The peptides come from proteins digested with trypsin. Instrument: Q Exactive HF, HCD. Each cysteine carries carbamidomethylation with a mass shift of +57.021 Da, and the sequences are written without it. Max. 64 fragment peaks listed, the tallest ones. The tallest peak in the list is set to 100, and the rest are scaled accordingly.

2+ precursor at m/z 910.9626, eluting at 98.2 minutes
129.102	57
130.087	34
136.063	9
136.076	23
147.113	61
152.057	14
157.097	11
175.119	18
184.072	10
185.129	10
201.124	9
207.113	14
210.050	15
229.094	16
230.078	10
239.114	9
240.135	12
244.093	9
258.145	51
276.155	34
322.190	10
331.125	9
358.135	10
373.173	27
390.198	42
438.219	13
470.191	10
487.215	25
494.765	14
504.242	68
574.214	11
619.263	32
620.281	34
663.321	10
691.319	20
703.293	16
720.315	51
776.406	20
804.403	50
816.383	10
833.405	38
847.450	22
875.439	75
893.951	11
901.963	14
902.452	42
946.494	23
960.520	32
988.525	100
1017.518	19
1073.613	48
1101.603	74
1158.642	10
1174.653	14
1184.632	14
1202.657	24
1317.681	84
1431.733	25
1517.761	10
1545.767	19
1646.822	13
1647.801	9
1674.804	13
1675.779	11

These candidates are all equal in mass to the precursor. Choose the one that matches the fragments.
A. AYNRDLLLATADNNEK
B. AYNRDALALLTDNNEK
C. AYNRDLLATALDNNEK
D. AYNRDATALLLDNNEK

Best fit: B

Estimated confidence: 99%
Annotation:
- 129.102: y1-H2O
- 130.087: y1-NH3
- 136.076: imm(Y)
- 147.113: y1
- 185.129: AL internal
- 207.113: a2
- 229.094: NN internal
- 230.078: DN internal
- 244.093: NE internal
- 258.145: y2-H2O
- 276.155: y2
- 331.125: TDN internal
- 358.135: NNE internal
- 373.173: y3-NH3
- 390.198: y3
- 438.219: b8 2+
- 487.215: y4-NH3
- 494.765: b9 2+
- 504.242: y4
- 619.263: y5
- 620.281: b5
- 663.321: a6
- 691.319: b6
- 703.293: y6-NH3
- 720.315: y6
- 776.406: a7
- 804.403: b7
- 816.383: y7-NH3
- 833.405: y7
- 875.439: b8
- 901.963: precursor-H2O 2+
- 902.452: precursor-NH3 2+
- 946.494: y8
- 988.525: b9
- 1017.518: y9
- 1073.613: a10
- 1101.603: b10
- 1174.653: a11
- 1184.632: b11-H2O
- 1202.657: b11
- 1317.681: b12
- 1431.733: b13
- 1545.767: b14
- 1646.822: a15
- 1674.804: b15